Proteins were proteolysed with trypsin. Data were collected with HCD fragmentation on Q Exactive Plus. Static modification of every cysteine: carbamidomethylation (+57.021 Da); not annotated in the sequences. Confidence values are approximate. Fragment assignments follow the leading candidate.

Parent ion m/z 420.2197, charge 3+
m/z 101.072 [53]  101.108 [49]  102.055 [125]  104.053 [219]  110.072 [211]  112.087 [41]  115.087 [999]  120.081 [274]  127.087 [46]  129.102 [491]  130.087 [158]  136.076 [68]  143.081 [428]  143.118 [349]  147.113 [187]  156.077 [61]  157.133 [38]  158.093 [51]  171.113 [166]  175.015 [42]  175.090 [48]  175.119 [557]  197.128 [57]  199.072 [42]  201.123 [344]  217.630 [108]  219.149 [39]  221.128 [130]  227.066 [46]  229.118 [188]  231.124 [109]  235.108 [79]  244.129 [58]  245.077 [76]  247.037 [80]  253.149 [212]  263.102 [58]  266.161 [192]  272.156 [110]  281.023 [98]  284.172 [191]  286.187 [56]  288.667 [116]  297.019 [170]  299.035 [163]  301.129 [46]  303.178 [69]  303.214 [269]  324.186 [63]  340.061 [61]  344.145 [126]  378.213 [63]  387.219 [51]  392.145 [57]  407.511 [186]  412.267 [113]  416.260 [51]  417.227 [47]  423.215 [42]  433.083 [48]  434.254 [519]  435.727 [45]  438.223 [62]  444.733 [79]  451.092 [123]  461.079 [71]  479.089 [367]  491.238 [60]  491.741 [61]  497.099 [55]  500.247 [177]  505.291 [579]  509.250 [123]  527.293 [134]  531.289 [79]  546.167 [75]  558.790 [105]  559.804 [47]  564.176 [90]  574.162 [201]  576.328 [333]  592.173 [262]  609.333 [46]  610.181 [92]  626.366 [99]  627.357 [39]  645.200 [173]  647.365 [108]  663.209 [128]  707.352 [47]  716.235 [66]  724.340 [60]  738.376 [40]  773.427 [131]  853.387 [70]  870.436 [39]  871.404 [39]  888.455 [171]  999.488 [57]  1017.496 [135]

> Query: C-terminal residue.
Lysine, symbol K.

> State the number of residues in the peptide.
Peptide length = 11 residues.

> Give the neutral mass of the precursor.
1257.637 Da. Working: subtract the proton mass 1.00728 from the m/z, then multiply by 3.

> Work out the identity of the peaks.
147.113 -> y1, 284.172 -> y2, 412.267 -> y3, 527.293 -> y4, 626.366 -> y5, 773.427 -> y6, 387.219 -> y6++, 888.455 -> y7, 444.733 -> y7++, 1017.496 -> y8, 509.250 -> y8++, 558.790 -> y9++, 143.081 -> b2, 129.102 -> y1-H2O, 130.087 -> y1-NH3, 266.161 -> y2-H2O, 609.333 -> y5-NH3, 378.213 -> y6-H2O++, 435.727 -> y7-H2O++, 999.488 -> y8-H2O, 500.247 -> y8-H2O++, 115.087 -> a2, 344.145 -> internal VED, 392.145 -> internal EDF, 101.108 -> K immonium, 102.055 -> E immonium, 110.072 -> H immonium, 120.081 -> F immonium

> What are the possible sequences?
AAVEDFVDKHK
Confidence: almost certain
Competing matches: none close

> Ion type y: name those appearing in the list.
y1, y2, y3, y4, y5, y6, y7, y8 and y9.

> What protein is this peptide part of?
Peptide chain release factor 3 (prfC, A0A0H3C769), residues 484 to 494.

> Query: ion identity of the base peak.
mz=115.087; ion=a2; description=the first 2 residues (AA), charge 1+, minus CO